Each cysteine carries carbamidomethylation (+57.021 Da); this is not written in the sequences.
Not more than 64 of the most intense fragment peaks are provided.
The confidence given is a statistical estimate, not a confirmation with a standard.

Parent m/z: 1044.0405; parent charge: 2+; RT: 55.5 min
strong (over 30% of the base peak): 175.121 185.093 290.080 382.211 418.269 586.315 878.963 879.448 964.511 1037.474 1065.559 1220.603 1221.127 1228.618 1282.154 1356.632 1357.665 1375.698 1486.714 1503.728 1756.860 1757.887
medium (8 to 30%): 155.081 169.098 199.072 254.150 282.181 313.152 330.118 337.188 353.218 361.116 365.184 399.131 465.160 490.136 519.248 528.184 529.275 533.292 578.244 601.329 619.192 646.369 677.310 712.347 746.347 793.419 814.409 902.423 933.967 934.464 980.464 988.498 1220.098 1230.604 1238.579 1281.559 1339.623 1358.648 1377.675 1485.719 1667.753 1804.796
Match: TTQPGVQFYTGNFLDGTLK 0.99
Modifications: none; Calculated monoisotopic mass: 2086.0371 Da; Error: +14.0 ppm; Cleavages seen: 9 of 18; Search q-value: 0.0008; Protein match: Galactose mutarotase (GALM, Q96C23); Protein positions: 273-291; Species: Homo sapiens
Ions assigned:
y4 418.269
y5 533.292
y6 646.369
y9 964.511
y10 1065.559
y11 1228.618
y12 1375.698
y13 1503.728
y16 1756.860
y16++ 878.963
y12-H2O 1357.665
y12-NH3 1358.648
y13-H2O 1485.719
y13-NH3 1486.714
y17-H2O++ 933.967
y17-NH3++ 934.464
b2-H2O 185.093
b3-H2O 313.152
int. PGV 254.150
int. QPGV 382.211
int. PGVQF 529.275

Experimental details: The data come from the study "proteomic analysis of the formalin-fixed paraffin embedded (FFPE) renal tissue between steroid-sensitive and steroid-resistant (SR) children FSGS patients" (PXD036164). The sample derives from Homo sapiens. For digestion, trypsin was used. MS2 spectra: HCD, acquired on Q Exactive HF.